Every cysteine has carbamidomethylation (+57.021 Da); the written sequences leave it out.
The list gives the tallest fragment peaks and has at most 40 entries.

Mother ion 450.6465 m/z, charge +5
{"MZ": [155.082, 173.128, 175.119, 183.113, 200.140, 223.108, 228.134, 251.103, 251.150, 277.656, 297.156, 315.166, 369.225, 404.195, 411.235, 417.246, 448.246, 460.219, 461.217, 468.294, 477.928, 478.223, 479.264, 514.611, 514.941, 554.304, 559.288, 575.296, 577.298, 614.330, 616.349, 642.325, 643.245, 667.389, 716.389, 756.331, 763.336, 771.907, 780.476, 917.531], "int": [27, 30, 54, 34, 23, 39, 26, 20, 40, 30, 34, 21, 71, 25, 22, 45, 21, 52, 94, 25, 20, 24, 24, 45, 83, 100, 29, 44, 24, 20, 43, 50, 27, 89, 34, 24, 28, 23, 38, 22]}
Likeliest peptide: QVSYVIQAEGKEHIIHLER
Conf.: 99%
Lower-ranked matches: none close
PTMs: none
Error: -0.1 ppm
Intensity explained: 54%
Bond coverage: 11 of 18
From protein: Disintegrin and metalloproteinase domain-containing protein 9 (ADAM9, Q13443)
Location: 65-83
Protein's organism: Homo sapiens
Fragment matches:
y1 175.119
y3 417.246
y4 554.304
y4^2 277.656
y5 667.389
y6 780.476
y7 917.531
y10^2 616.349
y10^3 411.235
y12^2 716.389
y12^3 477.928
b2 228.134
b3 315.166
b5 577.298
y13-NH3^2 771.907
b3-H2O 297.156
b4-H2O 460.219
b5-H2O 559.288
a2 200.140
int SY-CO 223.108
int SY 251.103
int HI 251.150

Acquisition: Sample species: Homo sapiens. Recorded for this sample: strain: primary adipose-derived stem cells; medium: StemPro E8 serum- and albumin-free medium; time: 24 h preconditioning; method: nanoUPLC C18 reversed phase, Q Exactive Plus, positive mode, label-free. Digestion of the proteins employed trypsin. Acquired with HCD fragmentation.